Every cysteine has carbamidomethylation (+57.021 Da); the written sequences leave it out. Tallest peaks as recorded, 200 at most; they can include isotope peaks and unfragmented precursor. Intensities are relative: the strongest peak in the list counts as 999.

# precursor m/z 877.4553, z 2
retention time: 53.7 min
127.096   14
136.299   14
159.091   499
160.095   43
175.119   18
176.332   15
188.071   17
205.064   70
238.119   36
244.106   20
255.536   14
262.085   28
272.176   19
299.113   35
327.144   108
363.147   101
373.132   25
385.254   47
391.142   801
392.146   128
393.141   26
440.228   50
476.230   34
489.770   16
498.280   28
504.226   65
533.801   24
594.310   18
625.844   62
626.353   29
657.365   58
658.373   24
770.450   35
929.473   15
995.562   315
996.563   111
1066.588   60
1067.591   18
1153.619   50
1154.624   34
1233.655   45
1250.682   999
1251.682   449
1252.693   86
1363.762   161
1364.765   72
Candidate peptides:
* M(+15.99)GWLPSAPQLGTNPLR, 99%
Mass error: -1.2 ppm | Matched intensity: 94% | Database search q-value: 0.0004 | Order taken from the database: M1-G2, P8-Q9, G11-N13, P14-L15
Fragment matches: 159.091: imm. W | 160.095: imm. W iso1 | 175.119: y1 | 205.064: b2 | 244.106: GW internal | 327.144: b3-CH4SO | 363.147: a3 | 373.132: b3-H2O | 385.254: y3 | 391.142: b3 | 392.146: b3 iso1 | 440.228: b4-CH4SO | 476.230: a4 | 489.770: y9-NH3^2+ | 498.280: y9^2+ | 504.226: b4 | 533.801: y10^2+ | 625.844: y12^2+ | 657.365: y6 | 658.373: y6 iso1 | 770.450: y7 | 995.562: y9 | 996.563: y9 iso1 | 1066.588: y10 | 1067.591: y10 iso1 | 1153.619: y11 | 1154.624: y11 iso1 | 1233.655: y12-NH3 | 1250.682: y12 | 1251.682: y12 iso1 | 1252.693: y12 iso2 | 1363.762: y13 | 1364.765: y13 iso1

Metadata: The protease here was trypsin. Instrument used: Q Exactive. Fragmentation used: HCD.